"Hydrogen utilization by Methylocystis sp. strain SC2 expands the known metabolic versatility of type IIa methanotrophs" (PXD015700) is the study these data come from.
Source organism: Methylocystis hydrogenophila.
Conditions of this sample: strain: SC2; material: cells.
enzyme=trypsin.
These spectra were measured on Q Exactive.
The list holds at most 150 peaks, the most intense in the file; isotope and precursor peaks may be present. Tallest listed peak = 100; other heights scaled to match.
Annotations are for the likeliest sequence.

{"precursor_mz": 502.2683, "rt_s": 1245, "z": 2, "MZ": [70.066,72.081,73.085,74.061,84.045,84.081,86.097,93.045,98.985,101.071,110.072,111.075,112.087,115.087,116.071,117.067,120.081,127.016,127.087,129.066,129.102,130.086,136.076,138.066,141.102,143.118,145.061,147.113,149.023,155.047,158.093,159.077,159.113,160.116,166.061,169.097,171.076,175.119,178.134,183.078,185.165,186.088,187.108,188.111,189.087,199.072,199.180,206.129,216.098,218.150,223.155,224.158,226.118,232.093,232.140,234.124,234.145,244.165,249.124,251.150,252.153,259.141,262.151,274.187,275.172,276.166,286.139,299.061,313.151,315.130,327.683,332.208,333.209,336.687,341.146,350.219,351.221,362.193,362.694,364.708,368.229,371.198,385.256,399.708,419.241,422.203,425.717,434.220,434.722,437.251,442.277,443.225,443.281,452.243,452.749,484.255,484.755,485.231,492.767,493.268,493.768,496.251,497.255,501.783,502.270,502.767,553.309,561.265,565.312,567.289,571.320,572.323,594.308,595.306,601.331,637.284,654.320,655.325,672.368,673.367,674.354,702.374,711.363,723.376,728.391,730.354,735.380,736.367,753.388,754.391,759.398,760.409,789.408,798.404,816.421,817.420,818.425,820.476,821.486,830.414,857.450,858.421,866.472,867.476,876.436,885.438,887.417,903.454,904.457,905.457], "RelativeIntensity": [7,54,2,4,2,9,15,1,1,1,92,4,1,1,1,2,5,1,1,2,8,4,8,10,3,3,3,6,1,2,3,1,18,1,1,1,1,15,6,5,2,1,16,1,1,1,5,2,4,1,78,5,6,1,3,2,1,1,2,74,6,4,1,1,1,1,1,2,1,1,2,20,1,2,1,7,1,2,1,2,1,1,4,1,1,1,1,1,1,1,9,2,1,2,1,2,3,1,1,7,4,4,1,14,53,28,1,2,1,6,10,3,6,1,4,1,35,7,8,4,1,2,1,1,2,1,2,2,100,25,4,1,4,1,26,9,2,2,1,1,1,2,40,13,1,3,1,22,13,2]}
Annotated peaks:
y7 753.388
immonium H 110.072
a2 223.155
b2 251.150
immonium V 72.081
precursor 2+ 502.270
y8 866.472
y6 654.320
precursor 2+ isotope 502.767
y7 isotope 754.391
b3-H2O 332.208
int(VS-CO) 159.113
int(VS) 187.108
y1 175.119
immonium L/I 86.097
y8 isotope 867.476
immonium Y 136.076
b3 350.219
y6 isotope 655.325
precursor-H2O 2+ 493.268
b2 isotope 252.153
y5 567.289
a2 isotope 224.158
y4 496.251
immonium T 74.061
precursor-H2O 2+ isotope 493.768
int(SAG) 216.098
immonium H isotope 111.075
y2-NH3 259.141
y1-NH3 158.093
immonium V isotope 73.085
y7-H2O 735.380
y7-NH3 736.367
int(AG) 129.066
immonium R-NH3 112.087
b3 isotope 351.221
int(VS-H2O) 169.097
b4 437.251
int(VS-CO) isotope 160.116
y3-NH3 422.203
int(VS) isotope 188.111
b4-H2O 419.241
int(AG-CO) 101.071
int(SA) 159.077
b3-H2O isotope 333.209
y4 isotope 497.255
y2 276.166
b6 565.312
Rank 1: HLVSAGYTR (confidence 99%)
Formula: C44H70N14O13
Error: -2.6 ppm
Matched intensity: 71%
Bond coverage: 8 of 8
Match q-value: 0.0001
Observed mass: 1002.522 Da
Residues whose order the peaks leave open: none